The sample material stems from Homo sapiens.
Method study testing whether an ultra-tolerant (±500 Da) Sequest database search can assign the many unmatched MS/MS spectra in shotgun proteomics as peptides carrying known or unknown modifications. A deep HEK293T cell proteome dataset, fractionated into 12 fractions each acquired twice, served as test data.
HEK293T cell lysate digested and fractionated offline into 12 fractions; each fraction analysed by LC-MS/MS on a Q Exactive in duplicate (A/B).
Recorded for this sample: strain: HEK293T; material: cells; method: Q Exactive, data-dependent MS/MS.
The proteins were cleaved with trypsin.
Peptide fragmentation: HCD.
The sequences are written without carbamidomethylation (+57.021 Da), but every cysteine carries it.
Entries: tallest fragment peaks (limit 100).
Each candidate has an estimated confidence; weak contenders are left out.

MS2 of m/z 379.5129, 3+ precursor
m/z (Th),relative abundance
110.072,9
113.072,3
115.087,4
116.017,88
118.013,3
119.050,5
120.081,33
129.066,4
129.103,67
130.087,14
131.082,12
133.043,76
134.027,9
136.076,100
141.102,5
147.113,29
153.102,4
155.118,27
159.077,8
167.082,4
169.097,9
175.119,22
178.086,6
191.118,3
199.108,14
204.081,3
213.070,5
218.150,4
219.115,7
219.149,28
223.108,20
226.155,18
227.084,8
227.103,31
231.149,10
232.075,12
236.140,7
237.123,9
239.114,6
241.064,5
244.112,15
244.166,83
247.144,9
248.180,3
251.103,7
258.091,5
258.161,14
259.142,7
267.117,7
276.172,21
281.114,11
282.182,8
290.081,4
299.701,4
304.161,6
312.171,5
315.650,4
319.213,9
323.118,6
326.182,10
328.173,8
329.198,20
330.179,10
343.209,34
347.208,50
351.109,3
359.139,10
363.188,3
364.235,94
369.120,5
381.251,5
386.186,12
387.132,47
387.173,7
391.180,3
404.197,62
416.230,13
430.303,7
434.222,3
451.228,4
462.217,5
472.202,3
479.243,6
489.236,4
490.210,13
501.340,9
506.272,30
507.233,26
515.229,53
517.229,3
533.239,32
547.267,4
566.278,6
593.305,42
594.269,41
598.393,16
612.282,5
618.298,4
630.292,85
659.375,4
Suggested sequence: KFACPECPK (prob. 99%)
Theoretical neutral mass: 1135.5154 Da
Explained intensity: 44%
Bonds covered: 7 of 8
From protein: Transcription factor Sp1 (SP1, P08047)
Observed mass: 1135.517 Da
Peak assignments: 147.113 is y1, 244.166 is y2, 404.197 is y3, 533.239 is y4, 630.292 is y5, 315.650 is y5^2+, 276.172 is b2, 347.208 is b3, 129.103 is y1-18, 130.087 is y1-17, 226.155 is y2-18, 386.186 is y3-18, 387.173 is y3-17, 515.229 is y4-18, 612.282 is y5-18, 258.161 is b2-18, 259.142 is b2-17, 329.198 is b3-18, 330.179 is b3-17, 490.210 is b4-17, 319.213 is a3, 369.120 is int. CPE-18, 387.132 is int. CPE, 120.081 is imm. F, 133.043 is imm. C(cam)